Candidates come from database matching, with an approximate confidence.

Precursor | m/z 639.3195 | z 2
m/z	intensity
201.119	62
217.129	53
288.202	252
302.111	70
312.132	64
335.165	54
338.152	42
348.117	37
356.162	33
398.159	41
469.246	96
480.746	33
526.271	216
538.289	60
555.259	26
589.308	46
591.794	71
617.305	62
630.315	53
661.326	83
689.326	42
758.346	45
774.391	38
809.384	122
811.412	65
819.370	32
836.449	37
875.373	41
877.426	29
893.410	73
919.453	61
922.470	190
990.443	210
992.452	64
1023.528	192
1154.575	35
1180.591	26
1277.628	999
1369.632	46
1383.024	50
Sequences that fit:
1) [Delta:H(2)C(2)]-PMTLGYWDIR 0.90
Mods: an acetaldehyde adduct on the N-terminus
Theoretical neutral mass: 1276.6274 Da
Mass error: -2.3 ppm
Explained intensity: 66%
Assigned peaks:
  1277.628 prec+
  288.202 y2+
  526.271 b5+
  990.443 b8+
  1023.528 y8+
  922.470 y7+
  809.384 y6+
  469.246 b4+
  630.315 prec-H2O++
  589.308 y4+
  338.152 b3-H2O+
  689.326 b6+
  1154.575 y9+
  356.162 b3+

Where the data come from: The specimen is from Mus musculus. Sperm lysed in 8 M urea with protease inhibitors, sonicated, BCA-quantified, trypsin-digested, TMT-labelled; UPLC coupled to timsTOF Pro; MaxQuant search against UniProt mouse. Experimental condition: material: sperm from caudal epididymis; time: 8 weeks old; multiplexed genotypes: Tmem232 knockout and wild type. Proteolytic enzyme: trypsin. Tandem mass spectra were obtained on timsTOF Pro. Charge deconvolution was applied to those fragments whose charge was readable.